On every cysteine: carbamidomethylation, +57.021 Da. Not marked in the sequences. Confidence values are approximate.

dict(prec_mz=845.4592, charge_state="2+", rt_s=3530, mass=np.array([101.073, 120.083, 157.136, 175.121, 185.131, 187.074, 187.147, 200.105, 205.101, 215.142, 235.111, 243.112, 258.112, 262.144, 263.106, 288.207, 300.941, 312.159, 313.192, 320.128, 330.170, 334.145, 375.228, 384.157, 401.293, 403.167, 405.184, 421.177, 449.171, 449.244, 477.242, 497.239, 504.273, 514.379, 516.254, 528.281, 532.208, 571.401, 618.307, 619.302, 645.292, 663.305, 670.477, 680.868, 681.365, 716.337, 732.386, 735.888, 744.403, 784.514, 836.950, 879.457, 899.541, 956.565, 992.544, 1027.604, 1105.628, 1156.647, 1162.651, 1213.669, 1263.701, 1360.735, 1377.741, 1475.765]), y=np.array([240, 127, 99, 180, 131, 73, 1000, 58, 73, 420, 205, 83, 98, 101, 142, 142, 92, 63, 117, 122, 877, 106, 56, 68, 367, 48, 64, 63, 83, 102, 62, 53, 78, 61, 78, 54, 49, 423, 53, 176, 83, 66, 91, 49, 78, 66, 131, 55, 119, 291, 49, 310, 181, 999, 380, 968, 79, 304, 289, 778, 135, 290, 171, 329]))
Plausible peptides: {"TLDFGEAGDNVGILLR": "99%"}
Modifications: none
Calculated monoisotopic mass: 1688.8733 Da
Measured neutral mass: 1688.904 Da
Order not fixed by the main ion series: T1-L2, N10-V11
Matched peaks: {"120.083": "imm(F)", "175.121": "y1", "187.074": "int. GE", "187.147": "a2", "205.101": "int. FG", "215.142": "b2", "235.111": "int. DF-28", "258.112": "int. GEA", "263.106": "int. DF", "288.207": "y2", "312.159": "b3-18", "320.128": "int. DFG", "330.170": "b3", "334.145": "int. FGE", "401.293": "y3", "405.184": "int. FGEA", "449.171": "int. DFGE", "449.244": "a4", "477.242": "b4", "514.379": "y4", "516.254": "b5-18", "571.401": "y5", "645.292": "b6-18", "663.305": "b6", "680.868": "y13(2+)", "681.365": "y13(2+) isotope", "716.337": "b7-18", "784.514": "y7", "836.950": "p-17(2+)", "899.541": "y8", "956.565": "y9", "1027.604": "y10", "1156.647": "y11", "1213.669": "y12", "1360.735": "y13", "1475.765": "y14"}

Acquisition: Experimental condition: material: bacterial cells; medium: meat simulation medium; time: exponential growth phase. Protein digestion was performed with trypsin. The measurements used Q Exactive HF-X as the mass spectrometer and HCD for fragmentation.